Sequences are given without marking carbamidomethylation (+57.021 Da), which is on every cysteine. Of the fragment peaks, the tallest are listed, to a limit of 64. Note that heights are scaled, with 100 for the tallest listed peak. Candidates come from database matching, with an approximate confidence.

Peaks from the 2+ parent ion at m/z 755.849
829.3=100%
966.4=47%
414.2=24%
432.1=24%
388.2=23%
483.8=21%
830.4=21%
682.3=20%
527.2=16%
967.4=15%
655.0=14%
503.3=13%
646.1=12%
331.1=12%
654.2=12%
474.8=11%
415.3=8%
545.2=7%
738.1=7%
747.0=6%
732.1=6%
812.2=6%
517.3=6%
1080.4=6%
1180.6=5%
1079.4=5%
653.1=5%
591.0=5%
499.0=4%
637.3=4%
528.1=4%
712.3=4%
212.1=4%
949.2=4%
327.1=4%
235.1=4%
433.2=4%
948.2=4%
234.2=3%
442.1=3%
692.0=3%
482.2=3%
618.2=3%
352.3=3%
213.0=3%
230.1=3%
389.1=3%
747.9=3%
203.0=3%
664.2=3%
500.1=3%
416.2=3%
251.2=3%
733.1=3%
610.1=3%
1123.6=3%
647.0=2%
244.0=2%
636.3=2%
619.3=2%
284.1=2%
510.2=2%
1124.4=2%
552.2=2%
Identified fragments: y3 +VNR = 388.2, y4 +D = 503.3, y5 +D = 618.2, y7 +PN = 829.3, y8 +H = 966.4, y8 2+ = 483.8, y9 +I = 1079.4, y10 +T = 1180.6, y11 2+ +Q = 655.0, y12 2+ +D = 712.3, b2 +SD = 203.0, b3 +Q = 331.1, b4 +T = 432.1, b5 +I = 545.2, b6 +H = 682.3, b10 = 1123.6, y8-H2O 2+ = 474.8, b4-H2O = 414.2, b5-H2O = 527.2, b6-H2O = 664.2, a5 = 517.3, y3 iso1 = 389.1, b4 iso1 = 433.2, y7 iso1 = 830.4, y8 iso1 = 967.4
Best match: SDQTIHPNDDVNR, probability 0.99
Modified residues: none
Elemental formula: C60H95N21O25
Calculated mass: 1509.6808 Da
Species: Bacillus subtilis
Order taken from the database: P7-N8, V11-R13

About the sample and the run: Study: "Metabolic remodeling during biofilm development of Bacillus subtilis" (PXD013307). Taxonomy: Bacillus subtilis subsp. subtilis NCIB 3610 = ATCC 6051 = DSM 10. Experimental condition: strain: NCIB 3610; material: pellicle biofilm cells; time: 32 h. enzyme=trypsin. Fragmented by HCD. The fragment scans are low resolution (about ±0.5 m/z).